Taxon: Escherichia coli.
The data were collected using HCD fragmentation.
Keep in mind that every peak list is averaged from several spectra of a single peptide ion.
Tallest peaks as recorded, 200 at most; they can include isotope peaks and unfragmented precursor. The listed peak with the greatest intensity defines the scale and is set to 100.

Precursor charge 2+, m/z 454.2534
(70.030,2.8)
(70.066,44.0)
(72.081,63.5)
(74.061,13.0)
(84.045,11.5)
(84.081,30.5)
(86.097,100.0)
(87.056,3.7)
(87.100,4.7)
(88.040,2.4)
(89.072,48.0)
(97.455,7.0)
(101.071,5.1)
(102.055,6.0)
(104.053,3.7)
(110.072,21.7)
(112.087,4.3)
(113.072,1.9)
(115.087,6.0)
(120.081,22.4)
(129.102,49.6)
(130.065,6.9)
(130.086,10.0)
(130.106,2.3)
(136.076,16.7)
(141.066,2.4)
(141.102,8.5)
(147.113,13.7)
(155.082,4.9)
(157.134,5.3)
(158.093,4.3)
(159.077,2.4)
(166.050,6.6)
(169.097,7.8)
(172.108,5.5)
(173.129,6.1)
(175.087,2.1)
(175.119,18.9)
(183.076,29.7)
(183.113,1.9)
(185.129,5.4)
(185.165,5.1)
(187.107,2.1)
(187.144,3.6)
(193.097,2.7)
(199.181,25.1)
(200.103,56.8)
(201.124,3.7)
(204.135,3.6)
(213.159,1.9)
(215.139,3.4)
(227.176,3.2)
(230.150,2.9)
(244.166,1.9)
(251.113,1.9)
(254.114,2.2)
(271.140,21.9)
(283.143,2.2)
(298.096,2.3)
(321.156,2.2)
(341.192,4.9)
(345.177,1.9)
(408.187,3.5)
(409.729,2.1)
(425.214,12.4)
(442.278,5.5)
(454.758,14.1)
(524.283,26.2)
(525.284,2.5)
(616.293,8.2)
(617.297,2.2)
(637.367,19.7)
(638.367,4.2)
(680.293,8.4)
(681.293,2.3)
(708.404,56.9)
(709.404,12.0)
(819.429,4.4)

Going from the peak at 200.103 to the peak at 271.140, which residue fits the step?
The residue mass of alanine (A) is 71.037, which matches the gap of 71.037.

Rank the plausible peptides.
AQAIVSYR (firm, 99%)

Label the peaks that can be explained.
y1 175.119, y3 425.214, y4 524.283, y5 637.367, y6 708.404, b2 200.103, b3 271.140, y1-NH3 158.093, y2-NH3 321.156, y3-NH3 408.187, y7-NH3 819.429, y7-H2O++ 409.729, b2-NH3 183.076, b3-NH3 254.114, a2 172.108, int AI-CO 157.134, int VS-H2O 169.097, int AI 185.129, int IV-CO 185.165, int VS 187.107, int IV 213.159, immonium V 72.081, immonium Q-NH3 84.045, immonium L/I 86.097, immonium Q 101.071, immonium R-NH3 112.087, immonium Y 136.076, immonium L/I 13C 87.100, y4 13C 525.284, y5 13C 638.367, y6 13C 709.404

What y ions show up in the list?
y1, y3, y4, y5 and y6.

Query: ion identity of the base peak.
That peak, m/z 86.097, is immonium L/I: the immonium ion of leucine or isoleucine.